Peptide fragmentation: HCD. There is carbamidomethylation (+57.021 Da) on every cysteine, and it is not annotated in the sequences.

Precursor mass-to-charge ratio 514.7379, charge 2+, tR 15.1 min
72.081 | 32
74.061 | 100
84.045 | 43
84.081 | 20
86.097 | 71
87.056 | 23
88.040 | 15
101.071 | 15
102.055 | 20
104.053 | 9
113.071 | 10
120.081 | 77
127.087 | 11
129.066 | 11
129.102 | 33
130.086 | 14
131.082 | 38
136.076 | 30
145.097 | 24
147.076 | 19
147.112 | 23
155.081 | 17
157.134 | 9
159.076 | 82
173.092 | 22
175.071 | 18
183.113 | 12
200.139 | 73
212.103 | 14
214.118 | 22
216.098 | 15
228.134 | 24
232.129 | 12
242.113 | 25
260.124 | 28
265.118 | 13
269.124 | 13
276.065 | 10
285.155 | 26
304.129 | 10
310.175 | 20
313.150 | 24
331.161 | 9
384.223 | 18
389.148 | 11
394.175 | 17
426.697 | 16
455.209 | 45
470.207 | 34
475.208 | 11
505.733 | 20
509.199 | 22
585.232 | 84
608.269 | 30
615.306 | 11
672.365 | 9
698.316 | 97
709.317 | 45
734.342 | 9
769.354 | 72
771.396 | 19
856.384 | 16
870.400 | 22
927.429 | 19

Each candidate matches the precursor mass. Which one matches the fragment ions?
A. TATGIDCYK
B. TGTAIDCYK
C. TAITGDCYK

Answer: B
In terms of matched b and y ions, the counts are 9 for A, 11 for B and 7 for C.

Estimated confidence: 99%
Peak identities: 74.061 (a1), 698.316 (y5), 585.232 (y4), 159.076 (b2), 769.354 (y6), 86.097 (imm. L/I), 455.209 (y8-H2O++), 131.082 (a2), 470.207 (y3), 129.102 (y1-H2O), 136.076 (imm. Y), 260.124 (b3), 242.113 (b3-H2O), 313.150 (b4-H2O), 145.097 (TA-CO internal), 147.112 (y1), 173.092 (TA internal), 870.400 (y7), 84.081 (imm. K-NH3), 310.175 (y2), 505.733 (precursor-H2O++), 927.429 (y8), 155.081 (TA-H2O internal), 426.697 (y7-H2O++), 88.040 (imm. D), 130.086 (y1-NH3), 232.129 (a3), 389.148 (IDC internal), 276.065 (DC internal), 331.161 (b4)